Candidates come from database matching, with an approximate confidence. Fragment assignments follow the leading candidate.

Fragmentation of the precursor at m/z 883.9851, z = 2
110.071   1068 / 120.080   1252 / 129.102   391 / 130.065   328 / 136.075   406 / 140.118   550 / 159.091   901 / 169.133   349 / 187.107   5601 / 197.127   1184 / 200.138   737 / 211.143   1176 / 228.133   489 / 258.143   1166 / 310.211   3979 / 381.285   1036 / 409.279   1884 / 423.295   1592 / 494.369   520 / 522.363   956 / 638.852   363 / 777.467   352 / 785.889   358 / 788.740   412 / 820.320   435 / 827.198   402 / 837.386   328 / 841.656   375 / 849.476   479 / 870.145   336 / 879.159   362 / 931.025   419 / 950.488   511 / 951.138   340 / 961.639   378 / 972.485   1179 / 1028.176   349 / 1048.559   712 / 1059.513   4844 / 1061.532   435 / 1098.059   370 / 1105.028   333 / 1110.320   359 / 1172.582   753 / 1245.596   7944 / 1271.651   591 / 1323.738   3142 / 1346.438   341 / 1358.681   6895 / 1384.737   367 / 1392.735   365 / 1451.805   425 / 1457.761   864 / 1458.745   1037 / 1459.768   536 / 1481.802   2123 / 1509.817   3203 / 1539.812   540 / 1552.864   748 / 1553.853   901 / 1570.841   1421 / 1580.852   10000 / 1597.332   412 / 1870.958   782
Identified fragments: 187.107 y2, 258.143 y3, 972.485 y9, 1059.513 y10, 1245.596 y11, 1358.681 y12, 1570.841 y14, 197.127 b2, 310.211 b3, 409.279 b4, 522.363 b5, 1323.738 b12, 1509.817 b13, 1580.852 b14, 777.467 b7-H2O, 169.133 a2, 381.285 a4, 494.369 a5, 1552.864 a14, 211.143 internal-PL, 423.295 internal-PLVL, 159.091 imm W
Plausible peptides:
* VPLVLWSSDRGLWAPA (confidence 99%)
Modifications: none
Error: +2.3 ppm
Backbone bonds with an ion: 9 of 15
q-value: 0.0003
Species: Bos taurus
Neutral mass: 1765.956 Da
Residues whose order the peaks leave open: V1-P2, S8-L12, P15-A16

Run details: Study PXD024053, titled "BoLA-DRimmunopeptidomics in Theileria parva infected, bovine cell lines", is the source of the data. The biological source of the sample is Bos taurus. Prep note: protease digestion skipped.